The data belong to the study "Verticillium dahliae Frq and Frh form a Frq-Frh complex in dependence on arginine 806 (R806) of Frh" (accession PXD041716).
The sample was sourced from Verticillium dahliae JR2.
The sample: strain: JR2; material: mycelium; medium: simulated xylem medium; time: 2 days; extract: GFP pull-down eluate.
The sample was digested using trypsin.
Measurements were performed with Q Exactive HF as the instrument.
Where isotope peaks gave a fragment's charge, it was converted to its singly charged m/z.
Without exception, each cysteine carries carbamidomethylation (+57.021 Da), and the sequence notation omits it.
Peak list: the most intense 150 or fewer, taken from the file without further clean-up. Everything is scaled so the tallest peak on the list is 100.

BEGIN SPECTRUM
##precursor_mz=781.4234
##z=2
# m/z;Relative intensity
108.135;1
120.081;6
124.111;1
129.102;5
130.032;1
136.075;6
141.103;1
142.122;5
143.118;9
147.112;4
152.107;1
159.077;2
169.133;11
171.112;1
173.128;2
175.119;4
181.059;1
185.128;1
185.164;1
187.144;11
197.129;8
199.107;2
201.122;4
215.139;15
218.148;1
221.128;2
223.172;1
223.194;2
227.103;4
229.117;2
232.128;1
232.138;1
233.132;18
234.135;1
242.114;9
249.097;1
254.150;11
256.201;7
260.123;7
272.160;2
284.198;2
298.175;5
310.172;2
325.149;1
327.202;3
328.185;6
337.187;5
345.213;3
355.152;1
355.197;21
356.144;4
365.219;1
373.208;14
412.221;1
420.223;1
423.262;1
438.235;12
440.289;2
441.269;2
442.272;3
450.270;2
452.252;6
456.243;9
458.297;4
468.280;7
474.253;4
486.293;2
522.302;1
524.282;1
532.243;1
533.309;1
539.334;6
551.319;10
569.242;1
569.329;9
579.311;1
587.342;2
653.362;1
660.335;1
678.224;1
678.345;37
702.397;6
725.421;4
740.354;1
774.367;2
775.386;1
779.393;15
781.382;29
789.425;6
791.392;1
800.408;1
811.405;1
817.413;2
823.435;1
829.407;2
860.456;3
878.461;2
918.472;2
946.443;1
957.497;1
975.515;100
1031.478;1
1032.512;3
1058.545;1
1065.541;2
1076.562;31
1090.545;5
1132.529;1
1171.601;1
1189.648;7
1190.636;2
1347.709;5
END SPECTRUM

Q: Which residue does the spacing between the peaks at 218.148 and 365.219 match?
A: The residue mass of phenylalanine (F) is 147.068, which matches the gap of 147.071.

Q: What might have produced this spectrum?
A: LTGTLTPVTPESFAK
Probability: 0.99
Competing matches: none in contention

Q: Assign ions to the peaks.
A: 120.081 [immonium F]; 129.102 [y(1)-H2O]; 147.112 [y(1)]; 159.077 [int TG]; 171.112 [int TP-CO]; 187.144 [a(2)]; 197.129 [b(2)-H2O]; 199.107 [int TP]; 201.122 [y(2)-NH3]; 215.139 [b(2)]; 218.148 [y(2)]; 227.103 [int PE]; 242.114 [int TGT-H2O]; 254.150 [b(3)-H2O]; 260.123 [int TGT]; 272.160 [b(3)]; 298.175 [int TPV]; 345.213 [a(4)]; 355.197 [b(4)-H2O]; 365.219 [y(3)]; 373.208 [b(4)]; 452.252 [y(4)]; 458.297 [a(5)]; 468.280 [b(5)-H2O]; 486.293 [b(5)]; 532.243 [int PESFA]; 569.329 [b(6)-H2O]; 587.342 [b(6)]; 660.335 [y(6)-H2O]; 678.345 [y(6)]; 779.393 [y(7)]; 860.456 [y(8)-H2O]; 878.461 [y(8)]; 957.497 [y(9)-H2O]; 975.515 [y(9)]; 1058.545 [y(10)-H2O]; 1076.562 [y(10)]; 1189.648 [y(11)]; 1347.709 [y(13)]

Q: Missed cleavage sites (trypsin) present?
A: None present.

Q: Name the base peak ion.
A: It is y(9) at m/z 975.515: the last 9 residues (PVTPESFAK), charge 1+.